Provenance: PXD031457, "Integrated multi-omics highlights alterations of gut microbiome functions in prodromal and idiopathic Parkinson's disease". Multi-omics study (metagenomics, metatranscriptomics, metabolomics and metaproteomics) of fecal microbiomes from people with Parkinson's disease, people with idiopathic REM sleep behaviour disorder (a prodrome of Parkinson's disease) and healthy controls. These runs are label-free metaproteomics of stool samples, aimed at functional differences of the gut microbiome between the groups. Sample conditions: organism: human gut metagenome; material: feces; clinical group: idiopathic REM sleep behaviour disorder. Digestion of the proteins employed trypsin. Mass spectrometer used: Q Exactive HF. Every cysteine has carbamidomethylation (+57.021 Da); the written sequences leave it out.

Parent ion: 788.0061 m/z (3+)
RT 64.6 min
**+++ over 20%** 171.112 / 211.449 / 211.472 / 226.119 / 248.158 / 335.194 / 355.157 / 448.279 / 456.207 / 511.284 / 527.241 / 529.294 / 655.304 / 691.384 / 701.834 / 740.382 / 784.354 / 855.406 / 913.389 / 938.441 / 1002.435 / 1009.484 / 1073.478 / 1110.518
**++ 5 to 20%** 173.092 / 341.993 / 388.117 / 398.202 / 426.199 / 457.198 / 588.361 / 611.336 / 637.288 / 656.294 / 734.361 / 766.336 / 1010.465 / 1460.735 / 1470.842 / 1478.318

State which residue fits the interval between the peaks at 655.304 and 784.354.
Gap: 129.050 | Match: glutamate (E) | Residue mass: 129.043

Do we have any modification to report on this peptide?
Yes. Modification(s): oxidation on M9 and oxidation on M13.

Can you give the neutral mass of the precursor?
It is 2360.996 Da, since (m/z − 1.00728) × 3 gives that value.

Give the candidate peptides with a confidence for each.
TPQEAQEEM(ox)QTAM(ox)DEYLSTK - 99%

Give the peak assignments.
[(335.194, "y3"), (655.304, "b6"), (448.279, "y4"), (784.354, "b7"), (913.389, "b8"), (456.207, "b4"), (1009.484, "y9-CH4SO"), (740.382, "y6"), (1002.435, "y8"), (855.406, "y7"), (226.119, "internal PQ"), (171.112, "a2"), (1073.478, "y9"), (248.158, "y2"), (355.157, "internal PQE"), (938.441, "y8-CH4SO"), (527.241, "b5"), (173.092, "internal TA"), (426.199, "internal PQEA"), (611.336, "y5"), (637.288, "b6-H2O"), (766.336, "b7-H2O")]

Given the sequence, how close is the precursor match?
Error in ppm: -1.0 (calculated m/z 788.0069).

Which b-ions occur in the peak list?
b4, b5, b6, b7 and b8.